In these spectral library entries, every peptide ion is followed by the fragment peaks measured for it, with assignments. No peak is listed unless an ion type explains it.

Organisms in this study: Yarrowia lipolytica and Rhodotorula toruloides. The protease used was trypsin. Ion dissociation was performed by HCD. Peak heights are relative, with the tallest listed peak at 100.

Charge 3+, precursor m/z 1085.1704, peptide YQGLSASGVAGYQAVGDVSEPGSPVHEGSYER
136.075;41 = Y immonium
175.117;6 = y1
275.102;12 = b2-NH3
292.128;45 = b2
349.149;38 = b3
531.259;9 = b5-H2O
611.271;22 = y5
657.808;46 = y12^2
740.317;11 = y6
863.421;9 = b9
877.374;14 = y7
901.403;15 = y17^2
934.463;9 = b10
950.940;15 = y18^2
986.453;20 = y19^2
1050.479;14 = y20^2
1073.490;31 = y9
1160.522;49 = y10
1196.042;69 = y23^2
1245.575;11 = y24^2
1274.088;60 = y25^2
1308.599;9 = y26-H2O^2
1314.600;66 = y12
1317.604;85 = y26^2
1353.114;30 = y27^2
1387.633;12 = y28-H2O^2
1396.638;100 = y28^2
1453.165;9 = y29^2
1472.692;15 = y30-H2O^2
1481.688;86 = y30^2
1530.687;23 = y14
1629.724;16 = y15
1801.803;16 = y17
Confidence in the match: secure

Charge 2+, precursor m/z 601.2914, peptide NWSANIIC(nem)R
159.090;9 = W immonium
175.117;4 = y1
186.086;2 = int. AN
273.133;43 = a2
283.117;3 = b2-H2O
284.102;9 = b2-NH3
301.128;16 = b2
388.160;3 = b3
403.175;6 = y2
516.258;11 = y3
592.286;4 = parent-H2O^2
592.776;7 = parent-NH3^2
629.345;5 = y4
743.388;13 = y5
814.423;22 = y6
883.448;3 = y7-H2O
884.423;3 = y7-NH3
901.454;100 = y7
1087.539;4 = y8
Confidence in the match: secure